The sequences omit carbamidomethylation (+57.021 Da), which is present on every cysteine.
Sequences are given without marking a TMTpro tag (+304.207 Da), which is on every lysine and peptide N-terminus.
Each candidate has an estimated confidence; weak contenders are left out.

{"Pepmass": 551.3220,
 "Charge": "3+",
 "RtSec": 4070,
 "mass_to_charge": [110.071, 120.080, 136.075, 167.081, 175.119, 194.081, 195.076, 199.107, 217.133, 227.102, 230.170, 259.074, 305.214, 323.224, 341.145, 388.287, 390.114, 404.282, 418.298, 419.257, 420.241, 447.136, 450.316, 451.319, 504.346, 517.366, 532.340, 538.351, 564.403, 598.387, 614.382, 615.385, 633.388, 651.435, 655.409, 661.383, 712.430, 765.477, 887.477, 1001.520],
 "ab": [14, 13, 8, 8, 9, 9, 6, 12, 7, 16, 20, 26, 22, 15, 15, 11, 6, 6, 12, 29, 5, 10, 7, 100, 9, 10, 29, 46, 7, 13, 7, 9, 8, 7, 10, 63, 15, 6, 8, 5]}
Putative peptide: NLEPENLSK, probability 0.99
PTMs: only the fixed ones
Monoisotopic mass: 1650.9438 Da
Precursor mass error: +0.2 ppm
Intensity explained: 59%
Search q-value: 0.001
Taxon: Mus musculus
Order not fixed by the main ion series: P4-E5
Peaks accounted for:
int(EP-CO) 199.107
int(EP) 227.102
cleaved tag 305.214
int(PEN) 341.145
b1+ 419.257
y1+ 451.319
a2+ 504.346
b2+ 532.340
y2+ 538.351
a3+ 633.388
y3+ 651.435
b3+ 661.383
y4+ 765.477
b5+ 887.477
b6+ 1001.520

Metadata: The biological source of the sample is Mus musculus. The sample: material: chondrocytes; extract: total protein (unenriched); fraction: 01. For digestion, trypsin was used. Data acquired on Orbitrap Fusion Lumos.